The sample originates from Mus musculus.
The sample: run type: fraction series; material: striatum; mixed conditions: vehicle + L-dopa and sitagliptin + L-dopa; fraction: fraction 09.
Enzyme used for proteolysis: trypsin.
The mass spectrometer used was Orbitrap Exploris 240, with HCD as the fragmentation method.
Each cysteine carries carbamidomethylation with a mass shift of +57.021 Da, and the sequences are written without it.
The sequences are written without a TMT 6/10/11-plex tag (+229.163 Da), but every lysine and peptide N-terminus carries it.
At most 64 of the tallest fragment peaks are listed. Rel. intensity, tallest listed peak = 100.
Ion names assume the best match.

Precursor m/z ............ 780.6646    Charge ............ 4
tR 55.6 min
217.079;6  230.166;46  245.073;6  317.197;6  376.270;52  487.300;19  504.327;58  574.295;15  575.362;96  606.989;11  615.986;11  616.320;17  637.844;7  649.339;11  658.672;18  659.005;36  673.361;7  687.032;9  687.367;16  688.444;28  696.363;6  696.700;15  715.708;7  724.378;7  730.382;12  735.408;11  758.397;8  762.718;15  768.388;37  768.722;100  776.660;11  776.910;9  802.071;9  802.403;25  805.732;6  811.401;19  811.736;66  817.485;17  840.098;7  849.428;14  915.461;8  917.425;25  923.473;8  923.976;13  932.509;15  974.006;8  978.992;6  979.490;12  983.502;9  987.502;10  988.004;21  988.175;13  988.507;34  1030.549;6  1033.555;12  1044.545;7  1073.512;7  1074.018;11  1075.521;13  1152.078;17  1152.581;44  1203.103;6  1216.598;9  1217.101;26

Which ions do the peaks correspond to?
* 376.270 = y1 +K
* 504.327 = y2 +Q
* 575.362 = y3 +A
* 688.444 = y4 +L
* 817.485 = y5 +E
* 932.509 = y6 +D
* 1033.555 = y7 +T
* 317.197 = b1 +S
* 574.295 = b3 +QE
* 673.361 = b4 +V
* 802.403 = b5 +E
* 917.425 = b6 +D
* 637.844 = b7(2+) +K
* 923.473 = b12(2+)
* 615.986 = b12(3+)
* 987.502 = b13(2+) +Q
* 658.672 = b13(3+)
* 696.363 = b14(3+) +L
* 1152.078 = b16(2+) +TD
* 768.388 = b16(3+)
* 1216.598 = b17(2+) +E
* 811.401 = b17(3+)
* 915.461 = b20(3+) +LAQ
* 487.300 = y2-NH3
* 978.992 = b13-NH3(2+)
* 217.079 = TD internal
* 245.073 = ED internal
* 230.166 = intact tag
* 616.320 = b12(3+) isotope
* 659.005 = b13(3+) isotope
* 696.700 = b14(3+) isotope
* 923.976 = b12(2+) isotope
* 979.490 = b13-NH3(2+) isotope
* 988.004 = b13(2+) isotope
* 988.507 = b13(2+) 2nd isotope
* 1152.581 = b16(2+) isotope

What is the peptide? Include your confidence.
SQEVEDKTRANEQLTDELAQK (near certain)

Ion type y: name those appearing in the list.
y1, y2, y3, y4, y5, y6 and y7.

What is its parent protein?
Kinesin heavy chain isoform 5C (Kif5c, P28738), residues 501 to 521; it is shared, with other genes numbering 2.